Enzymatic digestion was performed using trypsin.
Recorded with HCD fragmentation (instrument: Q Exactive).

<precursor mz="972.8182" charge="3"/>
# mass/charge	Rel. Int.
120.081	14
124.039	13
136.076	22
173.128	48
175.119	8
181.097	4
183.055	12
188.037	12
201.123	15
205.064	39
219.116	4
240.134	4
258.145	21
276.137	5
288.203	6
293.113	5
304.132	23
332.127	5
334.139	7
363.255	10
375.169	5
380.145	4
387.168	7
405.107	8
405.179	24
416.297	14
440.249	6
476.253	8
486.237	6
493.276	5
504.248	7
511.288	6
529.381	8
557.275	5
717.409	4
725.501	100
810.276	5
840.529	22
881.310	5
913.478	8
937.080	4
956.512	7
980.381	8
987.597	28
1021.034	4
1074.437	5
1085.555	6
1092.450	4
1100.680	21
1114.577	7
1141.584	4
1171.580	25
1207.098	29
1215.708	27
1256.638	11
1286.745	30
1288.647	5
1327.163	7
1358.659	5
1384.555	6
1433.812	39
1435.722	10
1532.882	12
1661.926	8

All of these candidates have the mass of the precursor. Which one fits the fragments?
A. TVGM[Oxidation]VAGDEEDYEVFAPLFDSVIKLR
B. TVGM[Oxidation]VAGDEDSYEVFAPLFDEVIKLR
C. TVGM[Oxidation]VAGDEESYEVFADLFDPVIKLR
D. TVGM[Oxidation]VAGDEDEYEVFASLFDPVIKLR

The answer is C. Counting the matched b and y ions gives 15 for A, 14 for B, 28 for C and 19 for D.

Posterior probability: 0.99
Peak identities: 120.081 F immonium; 136.076 Y immonium; 173.128 a2; 175.119 y1; 201.123 b2; 205.064 int GM[Oxidation]; 240.134 b3-18; 258.145 b3; 288.203 y2; 293.113 int YE; 304.132 int VGM[Oxidation]; 334.139 int FAD; 363.255 y6^2+; 375.169 int GM[Oxidation]VA; 380.145 int ESY; 387.168 b4-18; 405.179 b4; 416.297 y3; 440.249 b5-64; 476.253 a5; 486.237 b5-18; 504.248 b5; 529.381 y4; 557.275 b6-18; 717.409 y12^2+; 725.501 y6; 840.529 y7; 956.512 y16^2+; 987.597 y8; 1021.034 y17^2+; 1074.437 b11-18; 1085.555 y18^2+; 1092.450 b11; 1100.680 y9; 1171.580 y20^2+; 1207.098 y21^2+; 1215.708 y10; 1256.638 y22^2+; 1286.745 y11; 1358.659 y24^2+; 1384.555 b13; 1433.812 y12; 1532.882 y13; 1661.926 y14
Likely also present: VNPTVFFDIAVDGEPLGR (2+), giving 511.288 b5; 913.478 y9; 1141.584 y11; 1288.647 y12; 1435.722 y13